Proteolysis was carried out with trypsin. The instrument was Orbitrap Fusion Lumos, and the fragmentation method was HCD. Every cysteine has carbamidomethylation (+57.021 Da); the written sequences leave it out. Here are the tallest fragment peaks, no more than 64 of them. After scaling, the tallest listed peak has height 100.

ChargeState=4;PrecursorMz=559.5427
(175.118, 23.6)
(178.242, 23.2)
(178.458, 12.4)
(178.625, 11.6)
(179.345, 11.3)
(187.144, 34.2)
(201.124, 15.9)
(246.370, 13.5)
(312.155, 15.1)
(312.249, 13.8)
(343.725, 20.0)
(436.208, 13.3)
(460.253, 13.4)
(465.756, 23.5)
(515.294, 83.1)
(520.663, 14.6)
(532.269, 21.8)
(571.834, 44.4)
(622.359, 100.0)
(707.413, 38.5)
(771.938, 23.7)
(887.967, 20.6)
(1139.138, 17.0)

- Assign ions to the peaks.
  y1+ 175.118, y5++ 343.725, y7++ 465.756, y8++ 515.294, y9++ 571.834, y10++ 622.359, y12++ 707.413, y13++ 771.938, y15++ 887.967

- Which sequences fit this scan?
  MTDIMTEGITIVEDINKRR 99%

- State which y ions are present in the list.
  y1, y5, y7, y8, y9, y10, y12, y13 and y15.

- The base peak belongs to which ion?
  m/z 622.359, ion y10++, the last 10 residues (TIVEDINKRR), charge 2+.

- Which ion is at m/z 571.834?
  m/z 571.834 corresponds to y9++, i.e. the last 9 residues (IVEDINKRR), charge 2+.